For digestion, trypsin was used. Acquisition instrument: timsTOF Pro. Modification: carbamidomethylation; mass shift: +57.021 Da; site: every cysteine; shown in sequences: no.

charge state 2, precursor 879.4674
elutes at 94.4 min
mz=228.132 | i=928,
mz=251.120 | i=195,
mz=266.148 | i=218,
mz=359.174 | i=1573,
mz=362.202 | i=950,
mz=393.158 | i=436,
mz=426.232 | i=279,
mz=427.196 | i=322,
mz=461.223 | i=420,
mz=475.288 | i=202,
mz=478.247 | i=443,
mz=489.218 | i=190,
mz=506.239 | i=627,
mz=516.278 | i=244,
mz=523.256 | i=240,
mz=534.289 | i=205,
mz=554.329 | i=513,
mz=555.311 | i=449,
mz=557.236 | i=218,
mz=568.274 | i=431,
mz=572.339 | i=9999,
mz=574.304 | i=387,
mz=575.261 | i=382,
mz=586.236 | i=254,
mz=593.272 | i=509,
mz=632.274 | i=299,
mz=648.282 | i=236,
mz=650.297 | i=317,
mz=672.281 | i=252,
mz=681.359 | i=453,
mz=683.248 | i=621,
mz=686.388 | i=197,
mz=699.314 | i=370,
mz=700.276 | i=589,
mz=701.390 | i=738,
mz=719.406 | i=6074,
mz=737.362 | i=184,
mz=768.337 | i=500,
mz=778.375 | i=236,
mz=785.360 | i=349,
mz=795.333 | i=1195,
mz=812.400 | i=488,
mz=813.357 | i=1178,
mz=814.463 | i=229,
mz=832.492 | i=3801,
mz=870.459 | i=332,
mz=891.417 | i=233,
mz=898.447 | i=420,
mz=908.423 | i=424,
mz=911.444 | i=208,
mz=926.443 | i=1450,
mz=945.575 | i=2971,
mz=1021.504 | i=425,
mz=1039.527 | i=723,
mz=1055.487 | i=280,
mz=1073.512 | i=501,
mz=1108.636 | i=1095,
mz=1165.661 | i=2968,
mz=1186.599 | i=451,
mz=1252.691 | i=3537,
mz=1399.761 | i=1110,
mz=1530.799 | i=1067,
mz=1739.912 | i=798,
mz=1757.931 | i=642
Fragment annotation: {"y3 +NTK": 362.202, "y4 +I": 475.288, "y5 +P": 572.339, "y6 +F": 719.406, "y7 +L": 832.492, "y8 +L": 945.575, "y9 +Y": 1108.636, "y10 +G": 1165.661, "y11 +S": 1252.691, "y12 +F": 1399.761, "y13 +M": 1530.799, "b2 +IN": 228.132, "b3 +M": 359.174, "b4 +F": 506.239, "b5 +S": 593.272, "b6 +G": 650.297, "b7 +Y": 813.357, "b8 +L": 926.443, "b9 +L": 1039.527, "b10 +F": 1186.599, "y5-H2O": 554.329, "y5-NH3": 555.311, "y6-H2O": 701.390, "b4-NH3": 489.218, "b5-H2O": 575.261, "b8-H2O": 908.423, "a4": 478.247, "a7": 785.360, "a8": 898.447, "prec-H2O++": 870.459, "prec": 1757.931, "int NMF": 393.158, "int PINT": 426.232}
Candidate: INMFSGYLLFPINTK
ID confidence: secure, 99%
PTMs: none
Calculated mass: 1756.9222 Da
Precursor error: -1.1 ppm
Explained intensity: 80%
Order not fixed by the main ion series: I1-N2, N13-K15